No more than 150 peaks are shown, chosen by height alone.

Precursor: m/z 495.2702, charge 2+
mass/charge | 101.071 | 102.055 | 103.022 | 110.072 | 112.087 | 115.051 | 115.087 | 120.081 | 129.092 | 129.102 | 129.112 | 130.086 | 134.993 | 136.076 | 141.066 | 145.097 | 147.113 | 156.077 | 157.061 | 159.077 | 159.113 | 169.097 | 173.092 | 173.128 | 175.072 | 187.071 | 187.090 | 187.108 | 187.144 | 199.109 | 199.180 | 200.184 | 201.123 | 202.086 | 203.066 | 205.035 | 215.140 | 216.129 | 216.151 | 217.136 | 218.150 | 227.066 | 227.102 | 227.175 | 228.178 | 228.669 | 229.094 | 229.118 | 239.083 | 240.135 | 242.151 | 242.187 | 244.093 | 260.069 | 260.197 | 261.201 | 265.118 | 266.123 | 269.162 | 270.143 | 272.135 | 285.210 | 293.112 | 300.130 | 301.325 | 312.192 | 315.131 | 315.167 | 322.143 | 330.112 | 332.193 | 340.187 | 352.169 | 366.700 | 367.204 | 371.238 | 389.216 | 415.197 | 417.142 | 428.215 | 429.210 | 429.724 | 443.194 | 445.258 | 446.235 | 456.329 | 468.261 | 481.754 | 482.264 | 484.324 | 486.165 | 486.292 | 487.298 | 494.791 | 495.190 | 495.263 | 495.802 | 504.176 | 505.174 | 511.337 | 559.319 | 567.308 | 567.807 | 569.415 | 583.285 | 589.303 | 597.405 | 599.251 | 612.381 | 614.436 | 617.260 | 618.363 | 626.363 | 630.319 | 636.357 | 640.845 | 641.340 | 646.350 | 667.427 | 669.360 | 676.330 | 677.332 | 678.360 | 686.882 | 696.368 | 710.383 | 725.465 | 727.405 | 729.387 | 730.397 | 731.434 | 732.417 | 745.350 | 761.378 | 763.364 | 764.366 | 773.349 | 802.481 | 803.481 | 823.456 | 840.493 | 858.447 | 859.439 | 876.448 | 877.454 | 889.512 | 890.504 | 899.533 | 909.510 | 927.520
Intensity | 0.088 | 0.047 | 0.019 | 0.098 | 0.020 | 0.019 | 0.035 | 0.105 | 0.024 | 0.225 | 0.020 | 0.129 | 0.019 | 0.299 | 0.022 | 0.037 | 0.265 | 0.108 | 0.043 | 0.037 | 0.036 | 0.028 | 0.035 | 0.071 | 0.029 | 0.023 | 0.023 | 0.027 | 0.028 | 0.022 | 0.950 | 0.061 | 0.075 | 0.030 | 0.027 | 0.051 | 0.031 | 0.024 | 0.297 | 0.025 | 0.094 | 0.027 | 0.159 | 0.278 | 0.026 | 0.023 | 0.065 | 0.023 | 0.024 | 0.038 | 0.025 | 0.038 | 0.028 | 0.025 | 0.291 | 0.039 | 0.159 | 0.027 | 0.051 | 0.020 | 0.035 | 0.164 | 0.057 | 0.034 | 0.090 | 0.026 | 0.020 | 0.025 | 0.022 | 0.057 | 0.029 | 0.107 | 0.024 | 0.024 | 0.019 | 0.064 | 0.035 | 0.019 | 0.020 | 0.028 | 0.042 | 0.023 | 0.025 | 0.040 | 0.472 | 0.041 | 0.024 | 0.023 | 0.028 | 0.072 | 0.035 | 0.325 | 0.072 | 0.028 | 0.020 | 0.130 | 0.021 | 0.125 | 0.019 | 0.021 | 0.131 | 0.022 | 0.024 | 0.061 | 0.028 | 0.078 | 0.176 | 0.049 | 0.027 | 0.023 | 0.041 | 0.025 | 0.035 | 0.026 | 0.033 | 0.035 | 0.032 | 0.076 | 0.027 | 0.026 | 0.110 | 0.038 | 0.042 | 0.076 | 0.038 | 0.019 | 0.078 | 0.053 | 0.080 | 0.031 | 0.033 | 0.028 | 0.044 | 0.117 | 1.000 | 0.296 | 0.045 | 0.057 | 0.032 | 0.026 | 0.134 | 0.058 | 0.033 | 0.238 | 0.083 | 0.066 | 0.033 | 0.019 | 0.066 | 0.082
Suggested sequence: ILSSCPEIK
Probability correct: 99%
Modified residues: none
Elemental formula: C43H76N10O14S
Precursor mass error: -0.5 ppm
Intensity explained: 42%
Protein: Pyridoxal phosphate homeostasis protein (Plpbp, Q9Z2Y8)
Residues: 82-90
Neutral mass: 988.526 Da
Order taken from the database: P6-E7
Annotated peaks:
| m/z | ion |
|---|---|
| 763.364 | y7+ |
| 199.180 | a2+ |
| 486.292 | y4+ |
| 764.366 | y7+ iso1 |
| 260.197 | y2+ |
| 227.175 | b2+ |
| 147.113 | y1+ |
| 876.448 | y8+ |
| 129.102 | y1-H2O+ |
| 130.086 | y1-NH3+ |
| 676.330 | y6+ |
| 340.187 | internal-PEI |
| 877.454 | y8+ iso1 |
| 589.303 | y5+ |
| 487.298 | y4+ iso1 |
| 200.184 | a2+ iso1 |
| 330.112 | internal-CPE |
| 102.055 | imm(E) |
| 745.350 | y7-H2O+ |
| 261.201 | y2+ iso1 |
| 242.187 | y2-H2O+ |
| 677.332 | y6+ iso1 |
| 583.285 | b6-H2O+ |
| 228.178 | b2+ iso1 |
| 443.194 | internal-CPEI |
| 429.724 | y8-H2O++ |
| 417.142 | internal-SCPE |
Probably co-isolated: LTRLLQDSLGGNAK (3+, m/z 495.95): b2+ 215.140, y2+ 218.150, y3+ 332.193, b3+ 371.238, y4+ 389.216, y5+ 446.235, b4+ 484.324, y6+ 559.319, b5+ 597.405, y7+ 646.350, b6+ 725.465, y8+ 761.378, b7+ 840.493, b8+ 927.520

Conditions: The sample originates from Mus musculus. Sample details: strain: C57BL/10J; extract: SDS lysate, MED FASP LysC and trypsin digest. Proteolysis: trypsin. Data were collected with HCD fragmentation on Q Exactive HF.